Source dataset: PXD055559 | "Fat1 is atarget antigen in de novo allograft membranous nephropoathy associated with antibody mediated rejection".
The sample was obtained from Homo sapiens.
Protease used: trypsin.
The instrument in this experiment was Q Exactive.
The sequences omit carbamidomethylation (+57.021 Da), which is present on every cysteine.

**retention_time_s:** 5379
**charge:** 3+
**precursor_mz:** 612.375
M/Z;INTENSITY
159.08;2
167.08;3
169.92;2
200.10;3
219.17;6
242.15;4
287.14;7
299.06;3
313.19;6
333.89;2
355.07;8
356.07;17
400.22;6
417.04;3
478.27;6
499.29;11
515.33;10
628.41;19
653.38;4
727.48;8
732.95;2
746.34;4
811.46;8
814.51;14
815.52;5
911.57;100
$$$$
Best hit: SAQLVIQALPSVLINIR
Match confidence: 99%
Modifications: none | Formula: C83H147N23O23 | Calculated monoisotopic mass: 1834.1040 Da | Intensity explained: 74% | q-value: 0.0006 | Protein: Basement membrane-specific heparan sulfate proteoglycan core protein (HSPG2, P98160) | Cleavage: one end was not made by the enzyme
Annotation: b2 at 159.08; int AQ at 200.10; b3 at 287.14; int AQL at 313.19; b4 at 400.22; b5 at 499.29; y4 at 515.33; y5 at 628.41; y6 at 727.48; b8 at 811.46; y7 at 814.51; y8 at 911.57